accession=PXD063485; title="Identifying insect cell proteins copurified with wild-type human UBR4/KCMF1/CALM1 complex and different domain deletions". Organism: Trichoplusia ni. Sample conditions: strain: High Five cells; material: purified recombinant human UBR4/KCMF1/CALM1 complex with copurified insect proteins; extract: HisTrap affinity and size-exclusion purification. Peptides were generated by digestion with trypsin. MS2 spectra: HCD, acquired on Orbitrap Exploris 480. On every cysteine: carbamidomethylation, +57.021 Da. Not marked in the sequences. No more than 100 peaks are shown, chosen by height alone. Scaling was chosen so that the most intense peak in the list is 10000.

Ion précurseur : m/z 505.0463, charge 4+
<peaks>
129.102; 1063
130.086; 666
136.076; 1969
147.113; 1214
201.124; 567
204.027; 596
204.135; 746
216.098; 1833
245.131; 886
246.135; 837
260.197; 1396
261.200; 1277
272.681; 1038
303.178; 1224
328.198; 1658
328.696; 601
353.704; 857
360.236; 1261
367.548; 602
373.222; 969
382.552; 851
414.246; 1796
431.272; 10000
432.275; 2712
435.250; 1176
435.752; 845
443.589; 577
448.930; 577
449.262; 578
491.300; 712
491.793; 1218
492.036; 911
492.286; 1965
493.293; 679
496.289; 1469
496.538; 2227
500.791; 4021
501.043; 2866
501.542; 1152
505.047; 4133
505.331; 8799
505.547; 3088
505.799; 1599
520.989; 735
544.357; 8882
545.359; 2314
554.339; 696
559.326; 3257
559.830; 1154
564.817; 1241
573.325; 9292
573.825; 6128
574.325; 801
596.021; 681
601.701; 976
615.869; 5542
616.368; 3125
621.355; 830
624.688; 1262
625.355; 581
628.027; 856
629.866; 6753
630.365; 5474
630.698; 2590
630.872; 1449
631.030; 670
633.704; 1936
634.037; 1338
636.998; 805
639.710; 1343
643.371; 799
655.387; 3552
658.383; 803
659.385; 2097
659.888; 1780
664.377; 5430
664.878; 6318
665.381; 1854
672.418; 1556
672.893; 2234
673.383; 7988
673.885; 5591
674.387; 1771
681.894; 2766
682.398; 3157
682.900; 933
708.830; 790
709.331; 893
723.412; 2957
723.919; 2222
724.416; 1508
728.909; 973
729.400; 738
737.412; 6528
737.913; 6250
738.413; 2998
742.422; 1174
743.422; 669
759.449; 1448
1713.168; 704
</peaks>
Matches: {"TNLERVRIYISQLARGK": 0.99}
Formula: C88H153N29O25
Error: -1.6 ppm
Cleavages seen: 11 of 16
Protein: Sin3 histone deacetylase corepressor complex component SDS3 isoform X1 (LOC113508796, A0A7E5X3A2)
Position in protein: 328-344
Annotation:
* 431.272 = y4
* 573.325 = b9++
* 544.357 = y5
* 673.383 = b11++
* 629.866 = b10++
* 737.412 = b12++
* 664.878 = b11-H2O++ isotope
* 737.913 = b12++ isotope
* 573.825 = b9++ isotope
* 673.885 = b11++ isotope
* 630.365 = b10++ isotope
* 664.377 = b11-H2O++
* 505.047 = prec++++
* 500.791 = prec-NH3++++
* 655.387 = y6-NH3
* 738.413 = b12++ 2nd isotope
* 501.043 = prec-NH3++++ isotope
* 432.275 = y4 isotope
* 545.359 = y5 isotope
* 136.076 = imm Y
* 665.381 = b11-H2O++ 2nd isotope
* 216.098 = b2
* 414.246 = y4-NH3
* 674.387 = b11++ 2nd isotope
* 328.198 = b8+++
* 672.418 = y6
* 630.872 = b10++ 2nd isotope
* 759.449 = y7
* 360.236 = y3
* 564.817 = b9-NH3++
* 491.793 = b8++
* 147.113 = y1
* 435.250 = b7++
* 742.422 = y7-NH3
* 129.102 = y1-H2O
* 272.681 = y5++
* 382.552 = b9+++
* 435.752 = b7++ isotope
* 621.355 = b10-NH3++
* 574.325 = b9++ 2nd isotope
* 204.135 = y2
* 743.422 = y7-NH3 isotope
* 130.086 = y1-NH3
* 449.262 = b11+++
* 201.124 = internal IS